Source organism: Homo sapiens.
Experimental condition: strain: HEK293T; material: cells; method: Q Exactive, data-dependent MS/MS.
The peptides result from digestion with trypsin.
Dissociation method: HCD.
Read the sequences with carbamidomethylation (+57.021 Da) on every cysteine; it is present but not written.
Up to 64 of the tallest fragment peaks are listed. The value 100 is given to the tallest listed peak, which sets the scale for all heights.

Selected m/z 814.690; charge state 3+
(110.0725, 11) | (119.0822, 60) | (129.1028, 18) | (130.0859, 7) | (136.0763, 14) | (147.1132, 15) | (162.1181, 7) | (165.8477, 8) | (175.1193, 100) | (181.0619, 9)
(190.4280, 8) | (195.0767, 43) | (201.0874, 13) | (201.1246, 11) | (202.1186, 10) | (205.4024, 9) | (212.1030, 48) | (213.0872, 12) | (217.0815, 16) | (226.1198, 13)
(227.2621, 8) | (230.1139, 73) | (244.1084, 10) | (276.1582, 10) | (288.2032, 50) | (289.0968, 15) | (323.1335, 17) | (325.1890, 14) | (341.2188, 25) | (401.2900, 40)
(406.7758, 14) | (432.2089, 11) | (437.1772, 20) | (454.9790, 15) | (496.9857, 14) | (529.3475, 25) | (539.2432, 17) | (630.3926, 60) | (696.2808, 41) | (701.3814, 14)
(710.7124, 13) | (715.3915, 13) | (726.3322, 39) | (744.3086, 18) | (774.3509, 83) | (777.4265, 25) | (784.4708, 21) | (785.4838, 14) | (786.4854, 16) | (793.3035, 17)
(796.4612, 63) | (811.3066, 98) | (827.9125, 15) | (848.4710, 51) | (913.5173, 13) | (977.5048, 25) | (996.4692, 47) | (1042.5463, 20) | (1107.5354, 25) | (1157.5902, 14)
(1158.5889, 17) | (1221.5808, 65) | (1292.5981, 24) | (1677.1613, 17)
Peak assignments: 175.1193 [y1 +R], 288.2032 [y2 +I], 401.2900 [y3 +I], 529.3475 [y4 +Q], 630.3926 [y5 +T], 777.4265 [y6 +M[+15.9949]], 848.4710 [y7 +A], 977.5048 [y8 +E], 1221.5808 [y10 +DE], 1292.5981 [y11 +A], 437.1772 [b4], 696.2808 [b6 +MQ], 811.3066 [b7 +D], 784.4708 [y7-CH4SO], 913.5173 [y8-CH4SO], 793.3035 [b7-H2O], 110.0725 [imm H]
Peptide call: DSPHMQDPNQADEEAM[+15.9949]TQIIR
Assignment confidence: 0.90
Alternatives: none close
Formula: C98H156N30O39S2
Cleavages seen: 13 of 20
Source protein: Nuclear transcription factor Y subunit alpha (NFYA, P23511)
Location: 325-345
Protein's organism: Homo sapiens
Residues whose order the peaks leave open: D1-H4, M5-Q6, P8-Q10, D12-E13